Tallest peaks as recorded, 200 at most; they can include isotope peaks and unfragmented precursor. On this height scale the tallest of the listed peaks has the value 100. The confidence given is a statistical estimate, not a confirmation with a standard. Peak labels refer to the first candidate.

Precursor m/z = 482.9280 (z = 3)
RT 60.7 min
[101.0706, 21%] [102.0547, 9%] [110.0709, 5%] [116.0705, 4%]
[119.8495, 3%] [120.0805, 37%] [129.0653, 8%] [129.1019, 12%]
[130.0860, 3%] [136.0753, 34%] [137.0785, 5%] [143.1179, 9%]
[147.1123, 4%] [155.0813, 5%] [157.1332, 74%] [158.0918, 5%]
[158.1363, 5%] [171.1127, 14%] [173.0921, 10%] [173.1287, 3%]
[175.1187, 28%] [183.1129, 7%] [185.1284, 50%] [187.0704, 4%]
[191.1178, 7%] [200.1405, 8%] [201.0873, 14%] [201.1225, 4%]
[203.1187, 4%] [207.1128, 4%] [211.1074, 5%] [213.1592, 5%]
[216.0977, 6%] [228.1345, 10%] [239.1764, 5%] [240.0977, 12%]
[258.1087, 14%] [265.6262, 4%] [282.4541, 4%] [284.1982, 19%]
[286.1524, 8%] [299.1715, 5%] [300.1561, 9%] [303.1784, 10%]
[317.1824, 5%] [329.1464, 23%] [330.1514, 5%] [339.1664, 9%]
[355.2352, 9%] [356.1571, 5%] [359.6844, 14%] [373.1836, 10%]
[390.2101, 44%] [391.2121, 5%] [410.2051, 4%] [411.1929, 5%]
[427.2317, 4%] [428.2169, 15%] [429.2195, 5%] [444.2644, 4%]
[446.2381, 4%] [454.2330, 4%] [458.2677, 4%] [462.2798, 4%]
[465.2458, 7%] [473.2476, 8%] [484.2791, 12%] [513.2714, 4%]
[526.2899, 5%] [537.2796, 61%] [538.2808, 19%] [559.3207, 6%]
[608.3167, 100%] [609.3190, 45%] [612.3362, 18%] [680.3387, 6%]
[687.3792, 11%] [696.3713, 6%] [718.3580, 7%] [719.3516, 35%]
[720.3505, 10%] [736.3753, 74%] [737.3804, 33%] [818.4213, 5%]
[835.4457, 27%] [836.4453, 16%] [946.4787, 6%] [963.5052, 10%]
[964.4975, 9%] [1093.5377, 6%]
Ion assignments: 175.1187 y_1, 303.1784 y_2, 390.2101 y_3, 537.2796 y_4, 608.3167 y_5, 736.3753 y_6, 835.4457 y_7, 963.5052 y_8, 185.1284 b_2, 284.1982 b_3, 355.2352 b_4, 612.3362 b_6, 158.0918 y_1-17, 286.1524 y_2-17, 373.1836 y_3-17, 718.3580 y_6-18, 719.3516 y_6-17, 359.6844 y_6-18^2, 818.4213 y_7-17, 946.4787 y_8-17, 473.2476 y_8-18^2, 157.1332 a_2, 143.1179 VA-28 internal, 171.1127 VA internal, 173.0921 AE-28 internal, 200.1405 QV-28 internal, 201.0873 AE internal, 213.1592 LV internal, 216.0977 SQ internal, 228.1345 QV internal, 240.0977 EQ-18 internal, 258.1087 EQ internal, 299.1715 VQA internal, 300.1561 VAE internal, 329.1464 AEQ internal, 427.2317 QVQA internal, 428.2169 VAEQ internal, 446.2381 VQAF internal, 101.0706 Imm-Q, 102.0547 Imm-E, 120.0805 Imm-F, 158.1363 a_2 13C, 330.1514 AEQ internal 13C, 391.2121 y_3 13C, 429.2195 VAEQ internal 13C, 538.2808 y_4 13C, 609.3190 y_5 13C, 720.3505 y_6-17 13C, 737.3804 y_6 13C, 836.4453 y_7 13C
ID: ALVAEQVQAFSQR
Certainty: very high
Chemical formula: C63H103N19O20; Share of listed intensity explained: 80%; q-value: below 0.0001; Source protein: Activating signal cointegrator 1 complex subunit 3 family 1 ASCC3L1, putative (TGME49_223390, S8G5E6); Residues: 600-612; Species: Toxoplasma gondii; Residues the ladder does not order: A1-L2

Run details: The biological source of the sample is Toxoplasma gondii ME49. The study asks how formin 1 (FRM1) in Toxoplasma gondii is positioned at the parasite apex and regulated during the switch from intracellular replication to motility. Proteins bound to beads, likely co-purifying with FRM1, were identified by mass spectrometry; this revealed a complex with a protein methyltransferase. Enzymatic digestion was performed using trypsin. The instrument in this experiment was Orbitrap Eclipse.